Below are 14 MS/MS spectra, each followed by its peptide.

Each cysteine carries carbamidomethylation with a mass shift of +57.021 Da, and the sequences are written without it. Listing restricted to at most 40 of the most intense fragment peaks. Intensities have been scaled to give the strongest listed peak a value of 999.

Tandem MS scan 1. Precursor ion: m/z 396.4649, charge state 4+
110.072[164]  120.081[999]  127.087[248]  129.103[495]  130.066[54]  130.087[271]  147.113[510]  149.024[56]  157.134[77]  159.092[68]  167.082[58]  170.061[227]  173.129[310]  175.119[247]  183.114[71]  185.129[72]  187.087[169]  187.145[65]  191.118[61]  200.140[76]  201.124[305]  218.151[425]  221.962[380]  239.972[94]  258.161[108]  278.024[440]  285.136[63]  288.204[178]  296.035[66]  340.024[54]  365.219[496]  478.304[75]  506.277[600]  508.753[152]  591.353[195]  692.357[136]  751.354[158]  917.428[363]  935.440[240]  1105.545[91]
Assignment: LSEHFHPSVALFAK (prob. 99%)
Precursor error: +0.1 ppm
Bond coverage: 7 of 13
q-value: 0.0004
Source protein: CCAAT/enhancer-binding protein zeta (Cebpz, P53569)
Neutral mass: 1581.830 Da
Fragment assignments:
110.072[164] [H immonium]  120.081[999] [F immonium]  127.087[248] [?]  129.103[495] [y1-H2O]  130.066[54] [?]  130.087[271] [y1-NH3]  147.113[510] [y1]  149.024[56] [?]  157.134[77] [int(AL-CO)]  159.092[68] [?]  167.082[58] [?]  170.061[227] [?]  173.129[310] [a2]  175.119[247] [?]  183.114[71] [y3^2]  185.129[72] [int(AL)]  187.087[169] [?]  187.145[65] [?]  191.118[61] [?]  200.140[76] [y2-H2O]  201.124[305] [b2]  218.151[425] [y2]  221.962[380] [?]  239.972[94] [?]  258.161[108] [?]  278.024[440] [?]  285.136[63] [int(HF)]  288.204[178] [?]  296.035[66] [?]  340.024[54] [?]  365.219[496] [y3]  478.304[75] [y4]  506.277[600] [?]  508.753[152] [b9-H2O^2]  591.353[195] [?]  692.357[136] [?]  751.354[158] [b6]  917.428[363] [b8-H2O]  935.440[240] [b8]  1105.545[91] [b10]

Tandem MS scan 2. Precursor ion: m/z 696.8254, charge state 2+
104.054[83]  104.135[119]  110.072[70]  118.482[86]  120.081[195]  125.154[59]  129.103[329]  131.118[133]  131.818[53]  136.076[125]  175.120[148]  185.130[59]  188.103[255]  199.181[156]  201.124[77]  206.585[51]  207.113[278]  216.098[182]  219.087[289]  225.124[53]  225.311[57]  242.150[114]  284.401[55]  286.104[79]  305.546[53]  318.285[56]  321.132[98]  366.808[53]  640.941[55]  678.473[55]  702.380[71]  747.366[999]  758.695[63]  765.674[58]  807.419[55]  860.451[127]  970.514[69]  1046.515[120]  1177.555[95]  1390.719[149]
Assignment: NTMDALPACMLR (prob. 90%)
Precursor error: +0.2 ppm
Bond coverage: 5 of 11
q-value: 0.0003
Source protein: Thymidine kinase, cytosolic (Tk1, P04184)
Neutral mass: 1391.636 Da
Fragment assignments:
104.054[83] [M immonium]  104.135[119] [?]  110.072[70] [?]  118.482[86] [?]  120.081[195] [?]  125.154[59] [?]  129.103[329] [?]  131.118[133] [?]  131.818[53] [?]  136.076[125] [?]  175.120[148] [y1]  185.130[59] [?]  188.103[255] [a2]  199.181[156] [?]  201.124[77] [?]  206.585[51] [?]  207.113[278] [?]  216.098[182] [b2]  219.087[289] [?]  225.124[53] [?]  225.311[57] [?]  242.150[114] [?]  284.401[55] [?]  286.104[79] [?]  305.546[53] [?]  318.285[56] [?]  321.132[98] [?]  366.808[53] [?]  640.941[55] [?]  678.473[55] [?]  702.380[71] [?]  747.366[999] [y6]  758.695[63] [?]  765.674[58] [?]  807.419[55] [?]  860.451[127] [y7]  970.514[69] [?]  1046.515[120] [y9]  1177.555[95] [y10]  1390.719[149] [?]

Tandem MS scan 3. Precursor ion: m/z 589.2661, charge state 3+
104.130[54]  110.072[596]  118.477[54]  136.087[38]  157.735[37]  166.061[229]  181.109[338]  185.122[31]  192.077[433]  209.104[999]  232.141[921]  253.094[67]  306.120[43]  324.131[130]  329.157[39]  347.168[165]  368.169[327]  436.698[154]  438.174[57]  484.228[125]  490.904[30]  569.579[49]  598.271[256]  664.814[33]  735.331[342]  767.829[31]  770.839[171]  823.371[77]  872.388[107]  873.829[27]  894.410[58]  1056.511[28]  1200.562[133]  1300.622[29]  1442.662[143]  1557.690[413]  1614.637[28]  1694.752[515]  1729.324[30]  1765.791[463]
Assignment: AHDNQSGLAHHNHDGR (prob. 99%)
Precursor error: -1.4 ppm
Bond coverage: 13 of 15
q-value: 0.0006
Neutral mass: 1764.776 Da
Fragment assignments:
104.130[54] [?]  110.072[596] [H immonium]  118.477[54] [?]  136.087[38] [?]  157.735[37] [?]  166.061[229] [?]  181.109[338] [a2]  185.122[31] [?]  192.077[433] [?]  209.104[999] [b2]  232.141[921] [y2]  253.094[67] [int(HD)]  306.120[43] [b3-H2O]  324.131[130] [b3]  329.157[39] [y3-H2O]  347.168[165] [y3]  368.169[327] [y6^2]  436.698[154] [y7^2]  438.174[57] [b4]  484.228[125] [y4]  490.904[30] [?]  569.579[49] [?]  598.271[256] [y5]  664.814[33] [y12^2]  735.331[342] [y6]  767.829[31] [b14^2]  770.839[171] [y14-NH3^2]  823.371[77] [b8]  872.388[107] [y7]  873.829[27] [?]  894.410[58] [b9]  1056.511[28] [y9]  1200.562[133] [y11]  1300.622[29] [?]  1442.662[143] [y13]  1557.690[413] [y14]  1614.637[28] [?]  1694.752[515] [y15]  1729.324[30] [?]  1765.791[463] [prec]

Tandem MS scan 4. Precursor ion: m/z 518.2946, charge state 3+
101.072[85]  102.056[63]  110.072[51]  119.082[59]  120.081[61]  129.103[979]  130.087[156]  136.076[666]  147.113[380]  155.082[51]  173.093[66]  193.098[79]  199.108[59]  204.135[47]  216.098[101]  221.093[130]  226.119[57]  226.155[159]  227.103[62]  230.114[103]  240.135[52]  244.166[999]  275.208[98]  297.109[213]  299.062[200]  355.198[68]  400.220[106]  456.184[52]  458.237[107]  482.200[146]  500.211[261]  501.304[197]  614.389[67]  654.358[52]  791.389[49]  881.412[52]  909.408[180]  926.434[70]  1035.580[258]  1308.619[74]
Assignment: TQKADLGPQLPEKK (prob. 90%)
Precursor error: -0.1 ppm
Bond coverage: 5 of 13
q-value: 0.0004
Source protein: Lysine-rich nucleolar protein 1 (Knop1, Q9Z2Q2)
Neutral mass: 1551.862 Da
Fragment assignments:
101.072[85] [Q immonium]  102.056[63] [E immonium]  110.072[51] [?]  119.082[59] [?]  120.081[61] [?]  129.103[979] [y1-H2O]  130.087[156] [y1-NH3]  136.076[666] [?]  147.113[380] [y1]  155.082[51] [?]  173.093[66] [?]  193.098[79] [?]  199.108[59] [?]  204.135[47] [?]  216.098[101] [?]  221.093[130] [?]  226.119[57] [?]  226.155[159] [?]  227.103[62] [?]  230.114[103] [b2]  240.135[52] [?]  244.166[999] [?]  275.208[98] [y2]  297.109[213] [?]  299.062[200] [?]  355.198[68] [?]  400.220[106] [?]  456.184[52] [?]  458.237[107] [?]  482.200[146] [?]  500.211[261] [?]  501.304[197] [y4]  614.389[67] [y5]  654.358[52] [?]  791.389[49] [?]  881.412[52] [?]  909.408[180] [?]  926.434[70] [?]  1035.580[258] [?]  1308.619[74] [?]

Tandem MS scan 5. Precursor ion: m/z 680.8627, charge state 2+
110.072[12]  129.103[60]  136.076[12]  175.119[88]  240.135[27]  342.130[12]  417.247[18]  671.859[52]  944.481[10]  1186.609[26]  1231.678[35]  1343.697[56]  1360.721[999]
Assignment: EKNSLRSEIER (prob. 90%)
Precursor error: +0.2 ppm
Bond coverage: 3 of 10
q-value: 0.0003
Source protein: Desmoplakin (Dsp, E9Q557)
Neutral mass: 1359.711 Da
Fragment assignments:
110.072[12] [?]  129.103[60] [?]  136.076[12] [?]  175.119[88] [y1]  240.135[27] [b2-H2O]  342.130[12] [?]  417.247[18] [y3]  671.859[52] [prec-H2O^2]  944.481[10] [b8]  1186.609[26] [b10]  1231.678[35] [y10]  1343.697[56] [?]  1360.721[999] [prec]

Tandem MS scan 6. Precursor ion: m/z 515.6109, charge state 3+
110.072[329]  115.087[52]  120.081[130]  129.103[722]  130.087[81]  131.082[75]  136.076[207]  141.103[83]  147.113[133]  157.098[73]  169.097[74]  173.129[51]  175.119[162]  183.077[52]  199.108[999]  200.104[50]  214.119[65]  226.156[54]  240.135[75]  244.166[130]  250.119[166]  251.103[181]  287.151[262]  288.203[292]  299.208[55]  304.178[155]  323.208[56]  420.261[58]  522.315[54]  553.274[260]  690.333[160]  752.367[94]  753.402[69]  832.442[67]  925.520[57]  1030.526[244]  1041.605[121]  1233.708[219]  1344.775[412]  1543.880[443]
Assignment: VGGLKEATVHSQYR (prob. 90%)
Precursor error: +0.1 ppm
Bond coverage: 5 of 13
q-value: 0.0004
Source protein: Processing of 1, ribonuclease P/MRP family, (S. cerevisiae) (Pop1, Q8K205)
Neutral mass: 1543.811 Da
Fragment assignments:
110.072[329] [H immonium]  115.087[52] [?]  120.081[130] [?]  129.103[722] [a2]  130.087[81] [?]  131.082[75] [?]  136.076[207] [Y immonium]  141.103[83] [?]  147.113[133] [?]  157.098[73] [b2]  169.097[74] [?]  173.129[51] [?]  175.119[162] [y1]  183.077[52] [?]  199.108[999] [?]  200.104[50] [?]  214.119[65] [b3]  226.156[54] [?]  240.135[75] [?]  244.166[130] [?]  250.119[166] [?]  251.103[181] [?]  287.151[262] [?]  288.203[292] [?]  299.208[55] [int(GLK)]  304.178[155] [?]  323.208[56] [?]  420.261[58] [?]  522.315[54] [?]  553.274[260] [y4]  690.333[160] [y5]  752.367[94] [?]  753.402[69] [?]  832.442[67] [?]  925.520[57] [?]  1030.526[244] [?]  1041.605[121] [?]  1233.708[219] [?]  1344.775[412] [?]  1543.880[443] [?]

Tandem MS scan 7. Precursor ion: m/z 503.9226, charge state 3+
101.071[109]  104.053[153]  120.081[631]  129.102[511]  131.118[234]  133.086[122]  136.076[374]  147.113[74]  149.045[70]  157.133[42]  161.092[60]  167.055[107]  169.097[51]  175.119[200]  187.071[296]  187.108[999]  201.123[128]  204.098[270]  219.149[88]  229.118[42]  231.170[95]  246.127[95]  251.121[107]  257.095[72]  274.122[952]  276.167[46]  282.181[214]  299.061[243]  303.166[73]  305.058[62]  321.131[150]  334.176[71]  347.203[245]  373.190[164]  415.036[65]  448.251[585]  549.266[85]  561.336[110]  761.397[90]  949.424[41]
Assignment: FKASDLDGDLTATR (prob. 90%)
Precursor error: -0.7 ppm
Bond coverage: 6 of 13
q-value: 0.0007
Source protein: Reticulocalbin-1 (Rcn1, Q05186)
Neutral mass: 1508.746 Da
Fragment assignments:
101.071[109] [?]  104.053[153] [?]  120.081[631] [F immonium]  129.102[511] [?]  131.118[234] [?]  133.086[122] [?]  136.076[374] [?]  147.113[74] [?]  149.045[70] [?]  157.133[42] [?]  161.092[60] [?]  167.055[107] [?]  169.097[51] [?]  175.119[200] [y1]  187.071[296] [?]  187.108[999] [?]  201.123[128] [?]  204.098[270] [?]  219.149[88] [?]  229.118[42] [?]  231.170[95] [?]  246.127[95] [?]  251.121[107] [?]  257.095[72] [?]  274.122[952] [?]  276.167[46] [b2]  282.181[214] [?]  299.061[243] [?]  303.166[73] [?]  305.058[62] [?]  321.131[150] [?]  334.176[71] [?]  347.203[245] [b3]  373.190[164] [?]  415.036[65] [?]  448.251[585] [y4]  549.266[85] [b5]  561.336[110] [y5]  761.397[90] [?]  949.424[41] [b9]

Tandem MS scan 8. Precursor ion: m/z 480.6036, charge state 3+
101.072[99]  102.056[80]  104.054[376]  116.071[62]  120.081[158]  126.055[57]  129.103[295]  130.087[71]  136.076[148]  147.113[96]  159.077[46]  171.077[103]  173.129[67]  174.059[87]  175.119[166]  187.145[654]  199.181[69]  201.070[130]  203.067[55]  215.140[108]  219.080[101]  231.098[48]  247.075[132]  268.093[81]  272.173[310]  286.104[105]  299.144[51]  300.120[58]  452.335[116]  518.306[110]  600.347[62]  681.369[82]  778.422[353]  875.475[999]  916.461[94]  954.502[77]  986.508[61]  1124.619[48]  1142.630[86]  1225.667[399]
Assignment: TITVGRPDKAEPR (prob. 90%)
Precursor error: -0.2 ppm
Bond coverage: 5 of 12
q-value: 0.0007
Source protein: Splicing factor, arginine/serine-rich 19 (Scaf1, Q5U4C3)
Neutral mass: 1438.789 Da
Fragment assignments:
101.072[99] [?]  102.056[80] [E immonium]  104.054[376] [?]  116.071[62] [?]  120.081[158] [?]  126.055[57] [?]  129.103[295] [?]  130.087[71] [?]  136.076[148] [?]  147.113[96] [?]  159.077[46] [?]  171.077[103] [?]  173.129[67] [?]  174.059[87] [?]  175.119[166] [y1]  187.145[654] [a2]  199.181[69] [?]  201.070[130] [?]  203.067[55] [?]  215.140[108] [b2]  219.080[101] [?]  231.098[48] [?]  247.075[132] [?]  268.093[81] [?]  272.173[310] [y2]  286.104[105] [?]  299.144[51] [?]  300.120[58] [?]  452.335[116] [?]  518.306[110] [?]  600.347[62] [y5]  681.369[82] [?]  778.422[353] [?]  875.475[999] [?]  916.461[94] [?]  954.502[77] [?]  986.508[61] [?]  1124.619[48] [y10]  1142.630[86] [?]  1225.667[399] [y11]

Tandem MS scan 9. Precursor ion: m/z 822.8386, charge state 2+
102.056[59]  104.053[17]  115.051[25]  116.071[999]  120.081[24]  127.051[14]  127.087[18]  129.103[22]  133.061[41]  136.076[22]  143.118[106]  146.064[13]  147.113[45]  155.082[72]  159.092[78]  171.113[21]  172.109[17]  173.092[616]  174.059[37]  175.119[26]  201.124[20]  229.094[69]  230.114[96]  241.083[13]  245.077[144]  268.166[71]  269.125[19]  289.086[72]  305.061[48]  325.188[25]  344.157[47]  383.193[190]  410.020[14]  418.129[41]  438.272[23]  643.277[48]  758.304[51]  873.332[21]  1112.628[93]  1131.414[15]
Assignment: GIPGLDMEDDEEGGGGP (prob. 99%)
Precursor error: +0.3 ppm
Bond coverage: 8 of 16
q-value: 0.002
Source protein: A-kinase anchor protein 8-like (Akap8l, Q9R0L7)
Neutral mass: 1643.663 Da
Fragment assignments:
102.056[59] [E immonium]  104.053[17] [M immonium]  115.051[25] [int(GG)]  116.071[999] [y1]  120.081[24] [?]  127.051[14] [?]  127.087[18] [?]  129.103[22] [?]  133.061[41] [?]  136.076[22] [?]  143.118[106] [a2]  146.064[13] [?]  147.113[45] [?]  155.082[72] [y2-H2O]  159.092[78] [?]  171.113[21] [b2]  172.109[17] [?]  173.092[616] [y2]  174.059[37] [?]  175.119[26] [?]  201.124[20] [?]  229.094[69] [int(GGGG)]  230.114[96] [y3]  241.083[13] [?]  245.077[144] [int(ED)]  268.166[71] [b3]  269.125[19] [y4-H2O]  289.086[72] [?]  305.061[48] [?]  325.188[25] [b4]  344.157[47] [y5]  383.193[190] [int(PGLD)]  410.020[14] [?]  418.129[41] [?]  438.272[23] [b5]  643.277[48] [int(PGLDME)]  758.304[51] [?]  873.332[21] [?]  1112.628[93] [?]  1131.414[15] [?]

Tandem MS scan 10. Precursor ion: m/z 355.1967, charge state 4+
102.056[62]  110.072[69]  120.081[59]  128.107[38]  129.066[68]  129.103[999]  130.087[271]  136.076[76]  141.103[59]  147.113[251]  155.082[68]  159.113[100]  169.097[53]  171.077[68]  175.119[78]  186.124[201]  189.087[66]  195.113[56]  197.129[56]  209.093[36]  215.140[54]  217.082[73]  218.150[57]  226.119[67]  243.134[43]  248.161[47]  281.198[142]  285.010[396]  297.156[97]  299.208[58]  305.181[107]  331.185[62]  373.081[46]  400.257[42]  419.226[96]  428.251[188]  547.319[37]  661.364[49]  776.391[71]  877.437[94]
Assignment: GKLEITDNKNSAK (prob. 99%)
Precursor error: +0.3 ppm
Bond coverage: 11 of 12
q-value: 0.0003
Neutral mass: 1416.758 Da
Fragment assignments:
102.056[62] [E immonium]  110.072[69] [?]  120.081[59] [?]  128.107[38] [?]  129.066[68] [?]  129.103[999] [y1-H2O]  130.087[271] [y1-NH3]  136.076[76] [?]  141.103[59] [b3-H2O^2]  147.113[251] [y1]  155.082[68] [?]  159.113[100] [?]  169.097[53] [b2-NH3]  171.077[68] [?]  175.119[78] [?]  186.124[201] [b2]  189.087[66] [?]  195.113[56] [?]  197.129[56] [?]  209.093[36] [?]  215.140[54] [?]  217.082[73] [?]  218.150[57] [y2]  226.119[67] [?]  243.134[43] [?]  248.161[47] [?]  281.198[142] [b3-H2O]  285.010[396] [?]  297.156[97] [?]  299.208[58] [b3]  305.181[107] [y3]  331.185[62] [y6^2]  373.081[46] [?]  400.257[42] [a4]  419.226[96] [y4]  428.251[188] [b4]  547.319[37] [y5]  661.364[49] [y6]  776.391[71] [y7]  877.437[94] [y8]

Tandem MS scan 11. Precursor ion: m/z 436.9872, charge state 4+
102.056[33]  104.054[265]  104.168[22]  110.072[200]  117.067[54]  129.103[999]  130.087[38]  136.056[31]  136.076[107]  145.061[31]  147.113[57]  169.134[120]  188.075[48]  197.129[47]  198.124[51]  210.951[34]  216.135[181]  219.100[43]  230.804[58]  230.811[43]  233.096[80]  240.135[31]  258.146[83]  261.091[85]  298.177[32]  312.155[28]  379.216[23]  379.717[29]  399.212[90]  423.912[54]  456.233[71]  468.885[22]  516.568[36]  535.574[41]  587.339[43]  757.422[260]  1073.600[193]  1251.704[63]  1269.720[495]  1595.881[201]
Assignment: MESKPVTSKPQKEQK (prob. 90%)
Precursor error: +0.4 ppm
Bond coverage: 5 of 14
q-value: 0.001
Source protein: RNA-binding protein 28 (Rbm28, Q8CGC6)
Neutral mass: 1743.920 Da
Fragment assignments:
102.056[33] [E immonium]  104.054[265] [M immonium]  104.168[22] [?]  110.072[200] [?]  117.067[54] [?]  129.103[999] [y1-H2O]  130.087[38] [y1-NH3]  136.056[31] [?]  136.076[107] [?]  145.061[31] [?]  147.113[57] [y1]  169.134[120] [int(PV-CO)]  188.075[48] [?]  197.129[47] [int(PV)]  198.124[51] [int(SK-H2O)]  210.951[34] [?]  216.135[181] [int(SK)]  219.100[43] [?]  230.804[58] [?]  230.811[43] [?]  233.096[80] [a2]  240.135[31] [?]  258.146[83] [y2-NH3]  261.091[85] [b2]  298.177[32] [int(PVT)]  312.155[28] [?]  379.216[23] [y6^2]  379.717[29] [?]  399.212[90] [?]  423.912[54] [y11^3]  456.233[71] [?]  468.885[22] [?]  516.568[36] [?]  535.574[41] [?]  587.339[43] [?]  757.422[260] [y6]  1073.600[193] [y9]  1251.704[63] [y11-H2O]  1269.720[495] [y11]  1595.881[201] [y14-H2O]

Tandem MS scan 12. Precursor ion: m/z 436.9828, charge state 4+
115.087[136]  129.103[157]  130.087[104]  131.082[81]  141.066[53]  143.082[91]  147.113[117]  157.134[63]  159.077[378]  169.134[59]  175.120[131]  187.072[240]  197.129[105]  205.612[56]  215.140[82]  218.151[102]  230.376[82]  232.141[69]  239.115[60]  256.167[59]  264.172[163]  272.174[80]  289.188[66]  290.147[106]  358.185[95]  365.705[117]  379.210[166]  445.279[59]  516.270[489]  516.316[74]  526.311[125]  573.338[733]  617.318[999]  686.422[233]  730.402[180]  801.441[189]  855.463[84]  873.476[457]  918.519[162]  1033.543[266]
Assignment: SNRPVSADGNYRPLAK (prob. 90%)
Precursor error: +0.3 ppm
Bond coverage: 5 of 15
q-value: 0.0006
Source protein: Pericentriolar material 1 protein (Pcm1, Q9R0L6)
Neutral mass: 1743.902 Da
Fragment assignments:
115.087[136] [?]  129.103[157] [y1-H2O]  130.087[104] [y1-NH3]  131.082[81] [?]  141.066[53] [?]  143.082[91] [?]  147.113[117] [y1]  157.134[63] [?]  159.077[378] [?]  169.134[59] [?]  175.120[131] [?]  187.072[240] [?]  197.129[105] [?]  205.612[56] [?]  215.140[82] [?]  218.151[102] [y2]  230.376[82] [?]  232.141[69] [?]  239.115[60] [?]  256.167[59] [?]  264.172[163] [?]  272.174[80] [?]  289.188[66] [?]  290.147[106] [?]  358.185[95] [b3]  365.705[117] [?]  379.210[166] [?]  445.279[59] [?]  516.270[489] [?]  516.316[74] [?]  526.311[125] [?]  573.338[733] [?]  617.318[999] [?]  686.422[233] [?]  730.402[180] [?]  801.441[189] [?]  855.463[84] [?]  873.476[457] [?]  918.519[162] [y8]  1033.543[266] [y9]

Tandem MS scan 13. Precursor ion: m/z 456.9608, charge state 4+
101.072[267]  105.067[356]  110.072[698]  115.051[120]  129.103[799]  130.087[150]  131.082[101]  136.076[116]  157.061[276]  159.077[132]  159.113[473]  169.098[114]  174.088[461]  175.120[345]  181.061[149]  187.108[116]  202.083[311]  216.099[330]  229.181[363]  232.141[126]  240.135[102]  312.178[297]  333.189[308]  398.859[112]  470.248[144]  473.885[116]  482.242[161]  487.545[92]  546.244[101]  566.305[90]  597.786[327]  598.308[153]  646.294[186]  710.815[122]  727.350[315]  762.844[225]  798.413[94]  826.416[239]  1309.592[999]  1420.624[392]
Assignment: NSVSQDSSGHVEQHTGR (prob. 99%)
Precursor error: -0.3 ppm
Bond coverage: 12 of 16
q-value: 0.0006
Source protein: Proliferation marker protein Ki-67 (Mki67, E9PVX6)
Neutral mass: 1823.814 Da
Fragment assignments:
101.072[267] [Q immonium]  105.067[356] [?]  110.072[698] [H immonium]  115.051[120] [?]  129.103[799] [?]  130.087[150] [?]  131.082[101] [int(TG-CO)]  136.076[116] [?]  157.061[276] [?]  159.077[132] [int(TG)]  159.113[473] [int(SV-CO)]  169.098[114] [int(SV-H2O)]  174.088[461] [a2]  175.120[345] [y1]  181.061[149] [?]  187.108[116] [int(SV)]  202.083[311] [b2]  216.099[330] [int(SQ)]  229.181[363] [?]  232.141[126] [y2]  240.135[102] [?]  312.178[297] [?]  333.189[308] [y3]  398.859[112] [y11^3]  470.248[144] [y4]  473.885[116] [?]  482.242[161] [y8^2]  487.545[92] [?]  546.244[101] [?]  566.305[90] [?]  597.786[327] [y11^2]  598.308[153] [y5]  646.294[186] [y12-H2O^2]  710.815[122] [y13-NH3^2]  727.350[315] [y6]  762.844[225] [y14^2]  798.413[94] [?]  826.416[239] [y7]  1309.592[999] [y12]  1420.624[392] [y13-NH3]

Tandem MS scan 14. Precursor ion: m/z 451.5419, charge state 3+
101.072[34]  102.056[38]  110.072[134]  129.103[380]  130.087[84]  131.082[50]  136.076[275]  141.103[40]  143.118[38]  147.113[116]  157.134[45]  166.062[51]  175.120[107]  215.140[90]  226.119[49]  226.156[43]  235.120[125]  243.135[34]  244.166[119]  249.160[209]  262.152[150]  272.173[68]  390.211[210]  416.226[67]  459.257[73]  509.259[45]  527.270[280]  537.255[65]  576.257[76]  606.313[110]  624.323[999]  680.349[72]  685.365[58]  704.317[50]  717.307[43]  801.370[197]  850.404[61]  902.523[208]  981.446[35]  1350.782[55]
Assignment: LEEMSSGNKDSR (prob. 90%)
Precursor error: +0.1 ppm
Bond coverage: 5 of 11
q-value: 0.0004
Source protein: CCAAT/enhancer-binding protein zeta (Cebpz, P53569)
Neutral mass: 1351.604 Da
Fragment assignments:
101.072[34] [?]  102.056[38] [E immonium]  110.072[134] [?]  129.103[380] [?]  130.087[84] [?]  131.082[50] [?]  136.076[275] [?]  141.103[40] [?]  143.118[38] [?]  147.113[116] [?]  157.134[45] [?]  166.062[51] [?]  175.120[107] [y1]  215.140[90] [a2]  226.119[49] [?]  226.156[43] [?]  235.120[125] [?]  243.135[34] [b2]  244.166[119] [?]  249.160[209] [?]  262.152[150] [y2]  272.173[68] [?]  390.211[210] [?]  416.226[67] [?]  459.257[73] [?]  509.259[45] [?]  527.270[280] [?]  537.255[65] [?]  576.257[76] [?]  606.313[110] [?]  624.323[999] [?]  680.349[72] [?]  685.365[58] [?]  704.317[50] [?]  717.307[43] [?]  801.370[197] [?]  850.404[61] [y8]  902.523[208] [?]  981.446[35] [y9]  1350.782[55] [?]

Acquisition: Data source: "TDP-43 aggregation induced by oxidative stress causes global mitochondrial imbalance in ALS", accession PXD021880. Taxonomy: Mus musculus. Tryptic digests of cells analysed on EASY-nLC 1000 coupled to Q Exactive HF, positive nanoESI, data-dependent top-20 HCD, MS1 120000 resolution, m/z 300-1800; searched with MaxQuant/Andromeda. Protease for the digest: trypsin. Instrument: Q Exactive HF. Peaks come from MaxQuant's processed lists, in which most multiply charged fragments are given as 1+.